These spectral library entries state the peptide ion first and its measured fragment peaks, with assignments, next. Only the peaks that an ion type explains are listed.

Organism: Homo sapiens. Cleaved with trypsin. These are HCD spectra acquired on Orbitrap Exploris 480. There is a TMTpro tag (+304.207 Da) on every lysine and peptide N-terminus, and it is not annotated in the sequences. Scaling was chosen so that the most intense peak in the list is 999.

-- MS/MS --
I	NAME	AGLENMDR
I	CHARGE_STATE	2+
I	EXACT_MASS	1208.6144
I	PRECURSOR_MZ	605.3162
Mass         Rel. Int.    assignment
112.09       118          R-NH3 immonium
157.11       28           y(1)-H2O
158.09       132          y(1)-NH3
175.12       999          y(1)
273.12       106          y(2)-NH3
290.15       60           y(2)
305.21       106          whole tag
348.26       55           a(1)
361.12       24           internal NMD
376.25       94           b(1)
404.16       44           y(3)-NH3
414.20       26           internal GLEN
421.19       64           y(3)
433.27       116          b(2)
518.20       104          y(4)-NH3
518.36       47           a(3)
535.23       242          y(4)
546.36       113          b(3)
664.27       34           y(5)
675.40       111          b(4)
789.44       93           b(5)
834.38       71           y(7)
Confidence in the match: 0.99

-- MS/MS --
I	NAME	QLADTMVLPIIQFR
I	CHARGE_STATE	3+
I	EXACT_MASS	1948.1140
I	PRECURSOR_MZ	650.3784
Mass         Rel. Int.    assignment
112.09       39           R-NH3 immonium
120.08       266          F immonium
158.09       116          y(1)-NH3
175.12       275          y(1)
183.15       328          internal LP-CO
189.09       38           internal DT-CO
199.07       78           internal DT-H2O
211.14       278          internal LP
217.08       60           internal DT
242.15       62           internal IQ
270.11       47           internal ADT-H2O
288.12       38           internal ADT
305.16       80           y(2)-NH3
305.21       106          whole tag
322.19       63           y(2)
324.23       90           internal LPI
387.24       56           y(6)^2
405.28       55           a(1)
433.22       58           y(3)-NH3
433.27       445          b(1)
450.25       74           y(3)
452.29       79           internal PIIQ
518.36       39           a(2)
546.36       376          b(2)
563.33       241          y(4)
617.39       232          b(3)
676.42       159          y(5)
732.42       465          b(4)
756.44       54           y(6)-NH3
773.47       999          y(6)
805.47       38           a(5)
815.46       298          b(5)-H2O
833.47       467          b(5)
886.55       221          y(7)
936.52       65           a(6)
946.50       49           b(6)-H2O
964.51       200          b(6)
985.62       99           y(8)
1063.58      41           b(7)
Confidence in the match: 0.99

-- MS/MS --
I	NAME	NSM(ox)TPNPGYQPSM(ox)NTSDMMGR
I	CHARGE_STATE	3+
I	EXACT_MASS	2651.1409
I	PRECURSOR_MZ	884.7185
Mass         Rel. Int.    assignment
136.08       452          Y immonium
158.09       77           y(1)-NH3
175.12       311          y(1)
232.14       122          y(2)
305.21       181          whole tag
313.15       69           internal TPN
318.14       190          internal PGY
349.15       105          internal GYQ
363.18       51           y(3)
366.18       76           internal PNPG
419.26       157          b(1)
494.22       251          y(4)
506.29       100          b(2)
589.33       123          b(3)-CH4SO
653.33       288          b(3)
690.37       194          b(4)-CH4SO
696.28       113          y(6)
726.38       101          a(4)
736.36       66           b(4)-H2O
754.37       517          b(4)
797.33       63           y(7)
901.47       267          b(6)-CH4SO
911.37       80           y(8)
965.47       395          b(6)
994.41       79           y(9)-CH4SO
1081.44      178          y(10)-CH4SO
1178.49      999          y(11)-CH4SO
1242.49      212          y(11)
Confidence in the match: 0.99

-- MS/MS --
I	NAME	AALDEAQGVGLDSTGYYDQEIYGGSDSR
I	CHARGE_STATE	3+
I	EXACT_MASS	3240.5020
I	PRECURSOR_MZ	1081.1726
Mass         Rel. Int.    assignment
136.08       511          Y immonium
143.12       86           internal GL-CO
157.10       58           internal GV
158.09       87           y(1)-NH3
171.11       78           internal GL
175.12       236          y(1)
186.09       100          internal QG
200.10       129          internal AQ
203.07       56           internal DS
214.12       56           internal GVG
221.09       55           internal GY
229.12       60           internal LD
240.10       68           internal QE-H2O
244.09       85           internal DQ
245.08       226          internal DE
245.12       68           y(2)-NH3
258.11       68           internal QE
262.15       999          y(2)
286.14       76           internal GLD
305.21       100          whole tag
348.26       64           a(1)
373.13       85           internal DQE
376.25       325          b(1)
377.18       62           y(3)
407.16       58           internal YDQ
447.29       461          b(2)
464.21       48           y(4)
521.23       135          y(5)
536.20       48           internal YDQE
560.37       508          b(3)
561.23       84           y(6)-NH3
578.25       551          y(6)
675.40       924          b(4)
741.32       531          y(7)
776.45       63           a(5)
804.44       874          b(5)
847.48       58           a(6)
854.40       326          y(8)
857.47       64           b(6)-H2O
875.48       582          b(6)
975.54       75           a(7)
983.44       139          y(9)
1003.54      339          b(7)
1060.56      387          b(8)
1093.49      49           y(10)-H2O
1094.48      87           y(10)-NH3
1111.50      244          y(10)
1131.64      51           a(9)
1159.63      230          b(9)
1216.65      97           b(10)
1226.53      189          y(11)
1389.59      204          y(12)
1552.66      60           y(13)
1609.68      165          y(14)
1710.73      65           y(15)
1797.76      100          y(16)
Confidence in the match: 0.99